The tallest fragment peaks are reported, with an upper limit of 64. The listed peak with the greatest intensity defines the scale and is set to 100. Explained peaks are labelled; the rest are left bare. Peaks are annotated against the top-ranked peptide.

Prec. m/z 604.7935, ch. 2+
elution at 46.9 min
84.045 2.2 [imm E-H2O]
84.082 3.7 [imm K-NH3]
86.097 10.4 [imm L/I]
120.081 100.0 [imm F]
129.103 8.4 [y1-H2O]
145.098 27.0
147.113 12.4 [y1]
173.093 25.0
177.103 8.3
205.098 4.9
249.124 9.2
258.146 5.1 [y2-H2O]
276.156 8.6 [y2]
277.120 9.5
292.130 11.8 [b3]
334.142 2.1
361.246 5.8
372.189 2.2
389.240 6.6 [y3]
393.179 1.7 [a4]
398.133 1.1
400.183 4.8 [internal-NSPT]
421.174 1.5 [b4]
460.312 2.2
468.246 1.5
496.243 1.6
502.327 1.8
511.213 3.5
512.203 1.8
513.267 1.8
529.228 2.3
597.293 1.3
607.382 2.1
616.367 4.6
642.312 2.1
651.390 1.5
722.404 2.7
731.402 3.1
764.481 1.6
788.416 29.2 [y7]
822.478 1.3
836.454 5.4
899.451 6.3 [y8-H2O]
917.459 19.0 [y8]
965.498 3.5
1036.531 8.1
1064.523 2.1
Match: FSGENSPTLEK
How sure: high
Chemical formula: C52H81N13O20 | Monoisotopic mass: 1207.5721 Da | Precursor mass error: +0.3 ppm | Explained intensity: 60% | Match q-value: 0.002 | Precursor neutral mass: 1207.572 Da

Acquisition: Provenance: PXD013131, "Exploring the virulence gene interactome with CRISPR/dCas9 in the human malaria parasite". Species of origin: Plasmodium falciparum 3D7. Conditions of this sample: strain: 3D7. Protease used: trypsin. For these measurements the instrument was Q Exactive HF-X and fragmentation was done by HCD.